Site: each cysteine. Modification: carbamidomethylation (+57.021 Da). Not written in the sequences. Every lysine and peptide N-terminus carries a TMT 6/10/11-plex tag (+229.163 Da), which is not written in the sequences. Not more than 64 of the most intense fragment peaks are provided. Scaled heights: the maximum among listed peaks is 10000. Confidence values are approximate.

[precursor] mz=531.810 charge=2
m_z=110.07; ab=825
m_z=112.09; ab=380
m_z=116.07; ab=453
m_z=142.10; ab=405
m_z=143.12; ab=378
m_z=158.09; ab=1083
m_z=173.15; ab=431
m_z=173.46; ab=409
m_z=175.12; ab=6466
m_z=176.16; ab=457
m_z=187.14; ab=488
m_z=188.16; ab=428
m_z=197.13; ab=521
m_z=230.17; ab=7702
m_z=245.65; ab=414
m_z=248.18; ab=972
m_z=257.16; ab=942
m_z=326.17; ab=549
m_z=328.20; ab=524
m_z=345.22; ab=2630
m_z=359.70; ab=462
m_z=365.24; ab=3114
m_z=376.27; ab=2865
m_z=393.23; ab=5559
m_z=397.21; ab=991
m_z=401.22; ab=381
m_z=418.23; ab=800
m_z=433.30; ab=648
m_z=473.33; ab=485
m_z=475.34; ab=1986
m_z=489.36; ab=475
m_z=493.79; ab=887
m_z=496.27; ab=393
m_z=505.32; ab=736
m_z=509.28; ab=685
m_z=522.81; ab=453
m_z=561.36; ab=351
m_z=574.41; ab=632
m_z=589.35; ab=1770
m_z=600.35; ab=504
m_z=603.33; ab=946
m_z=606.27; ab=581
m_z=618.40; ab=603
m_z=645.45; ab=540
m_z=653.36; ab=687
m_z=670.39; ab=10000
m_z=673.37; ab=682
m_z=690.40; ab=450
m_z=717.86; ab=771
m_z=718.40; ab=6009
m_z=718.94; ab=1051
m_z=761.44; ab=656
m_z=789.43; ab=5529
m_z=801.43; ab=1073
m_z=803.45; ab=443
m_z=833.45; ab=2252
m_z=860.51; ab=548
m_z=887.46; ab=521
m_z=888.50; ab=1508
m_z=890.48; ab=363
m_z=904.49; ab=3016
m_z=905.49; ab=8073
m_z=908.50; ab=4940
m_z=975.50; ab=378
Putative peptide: YPVEAVR
P(correct): 95%
PTMs: only the fixed ones; Chemical formula: C46[13C]4H80N11[15N]O13; Calculated mass: 1061.6072 Da; Backbone bonds with an ion: 5 of 6; Protein match: Pyruvate kinase (CTHT_0017880, G0S2N6); Residues: 353-359; Precursor neutral mass: 1061.605 Da
Matched peaks: 670.39 (y6); 230.17 (intact tag); 175.12 (y1); 718.40 (b4); 393.23 (b1); 789.43 (b5); 365.24 (a1); 345.22 (y3); 589.35 (b3); 888.50 (b6); 158.09 (y1-NH3); 397.21 (internal PVEA); 257.16 (y2-NH3); 653.36 (y6-NH3); 761.44 (a5); 326.17 (internal PVE); 860.51 (a6); 328.20 (y3-NH3); 197.13 (internal PV); 690.40 (a4); 496.27 (internal PVEAV); 112.09 (Imm-R-NH3); 561.36 (a3)

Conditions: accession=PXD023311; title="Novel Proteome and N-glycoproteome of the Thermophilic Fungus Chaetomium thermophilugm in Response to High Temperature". Source organism: Thermochaetoides thermophila. Recorded for this sample: strain: CGMCC 3.17990; material: mycelium; medium: CCM medium; time: 3 days growth; temperature: 30, 50 and 55 °C mixed in one TMT set; fraction: 2. The peptides result from digestion with trypsin. Note that the data were acquired on Q Exactive Plus with HCD fragmentation.